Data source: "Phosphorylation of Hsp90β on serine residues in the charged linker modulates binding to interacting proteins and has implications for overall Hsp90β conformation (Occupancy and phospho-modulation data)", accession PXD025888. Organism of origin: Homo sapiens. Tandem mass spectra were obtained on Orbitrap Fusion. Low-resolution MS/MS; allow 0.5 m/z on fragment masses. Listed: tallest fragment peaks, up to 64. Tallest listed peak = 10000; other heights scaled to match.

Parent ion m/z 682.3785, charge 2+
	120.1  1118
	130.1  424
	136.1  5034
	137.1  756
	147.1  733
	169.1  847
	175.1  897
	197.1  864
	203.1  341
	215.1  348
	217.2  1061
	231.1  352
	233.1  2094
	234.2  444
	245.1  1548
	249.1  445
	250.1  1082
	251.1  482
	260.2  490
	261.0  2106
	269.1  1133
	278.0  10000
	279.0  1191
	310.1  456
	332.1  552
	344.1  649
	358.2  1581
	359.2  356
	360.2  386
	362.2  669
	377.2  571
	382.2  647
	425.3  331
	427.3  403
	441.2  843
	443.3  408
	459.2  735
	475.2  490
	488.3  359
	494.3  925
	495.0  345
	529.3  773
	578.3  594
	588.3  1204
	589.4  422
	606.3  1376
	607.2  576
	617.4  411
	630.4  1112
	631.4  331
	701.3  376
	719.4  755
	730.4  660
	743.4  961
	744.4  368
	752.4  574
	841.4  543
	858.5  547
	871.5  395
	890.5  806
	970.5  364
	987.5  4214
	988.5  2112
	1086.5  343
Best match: YNVPFLTFINK(+8.01), probability 99%
Modifications: a heavy SILAC label on K11; Precursor mass error: -0.2 ppm; Bonds covered: 8 of 10; Species: Homo sapiens; Measured neutral mass: 1362.742 Da; Order not shown by the fragments: Y1-N2, N10-K11
Peak assignments:
	120.1  1118 immonium F
	130.1  424 ?
	136.1  5034 ?
	137.1  756 ?
	147.1  733 ?
	169.1  847 ?
	175.1  897 ?
	197.1  864 ?
	203.1  341 ?
	215.1  348 ?
	217.2  1061 ?
	231.1  352 ?
	233.1  2094 ?
	234.2  444 ?
	245.1  1548 ?
	249.1  445 ?
	250.1  1082 a2
	251.1  482 ?
	260.2  490 ?
	261.0  2106 b2-17
	269.1  1133 y2
	278.0  10000 b2
	279.0  1191 ?
	310.1  456 ?
	332.1  552 ?
	344.1  649 ?
	358.2  1581 ?
	359.2  356 ?
	360.2  386 b3-17
	362.2  669 ?
	377.2  571 b3
	382.2  647 y3
	425.3  331 ?
	427.3  403 ?
	441.2  843 ?
	443.3  408 ?
	459.2  735 ?
	475.2  490 ?
	488.3  359 ?
	494.3  925 y8(2+)
	495.0  345 ?
	529.3  773 y4
	578.3  594 ?
	588.3  1204 ?
	589.4  422 ?
	606.3  1376 ?
	607.2  576 ?
	617.4  411 ?
	630.4  1112 y5
	631.4  331 y5 isotope
	701.3  376 ?
	719.4  755 ?
	730.4  660 ?
	743.4  961 y6
	744.4  368 y6 isotope
	752.4  574 ?
	841.4  543 ?
	858.5  547 ?
	871.5  395 ?
	890.5  806 y7
	970.5  364 y8-17
	987.5  4214 y8
	988.5  2112 y8 isotope
	1086.5  343 y9